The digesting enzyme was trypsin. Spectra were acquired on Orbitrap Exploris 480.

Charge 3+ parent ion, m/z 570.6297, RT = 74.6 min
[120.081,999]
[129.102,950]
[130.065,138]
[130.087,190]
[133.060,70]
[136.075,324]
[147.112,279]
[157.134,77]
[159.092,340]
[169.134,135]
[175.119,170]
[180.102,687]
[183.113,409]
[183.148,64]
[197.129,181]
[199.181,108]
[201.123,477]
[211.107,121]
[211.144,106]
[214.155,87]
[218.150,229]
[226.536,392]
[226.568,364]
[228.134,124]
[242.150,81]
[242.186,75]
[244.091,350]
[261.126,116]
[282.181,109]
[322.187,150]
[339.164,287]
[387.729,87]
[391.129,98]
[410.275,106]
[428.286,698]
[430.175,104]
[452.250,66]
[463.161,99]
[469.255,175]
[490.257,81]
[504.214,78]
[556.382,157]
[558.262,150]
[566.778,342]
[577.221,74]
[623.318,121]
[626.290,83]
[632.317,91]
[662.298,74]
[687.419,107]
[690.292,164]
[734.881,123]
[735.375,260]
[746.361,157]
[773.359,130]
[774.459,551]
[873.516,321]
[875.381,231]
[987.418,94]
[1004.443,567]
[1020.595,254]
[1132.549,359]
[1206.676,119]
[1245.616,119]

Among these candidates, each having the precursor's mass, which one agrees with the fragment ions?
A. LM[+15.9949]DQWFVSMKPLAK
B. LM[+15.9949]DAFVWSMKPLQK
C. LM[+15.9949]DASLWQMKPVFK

LM[+15.9949]DQWFVSMKPLAK, option A.

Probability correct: 99%
Ions assigned: 120.081 [Imm-F] | 129.102 [y_1-H2O] | 130.087 [y_1-NH3] | 147.112 [y_1] | 159.092 [Imm-W] | 197.129 [b_2-CH4SO] | 201.123 [y_2-NH3] | 218.150 [y_2] | 261.126 [b_2] | 282.181 [int PLA] | 387.729 [y_7²⁺] | 391.129 [int M[+15.9949]DQ] | 410.275 [y_4-H2O] | 428.286 [y_4] | 430.175 [int DQW] | 504.214 [b_4] | 556.382 [y_5] | 626.290 [b_5-CH4SO] | 662.298 [a_5] | 687.419 [y_6] | 690.292 [b_5] | 773.359 [b_6-CH4SO] | 774.459 [y_7] | 873.516 [y_8] | 1020.595 [y_9] | 1206.676 [y_10]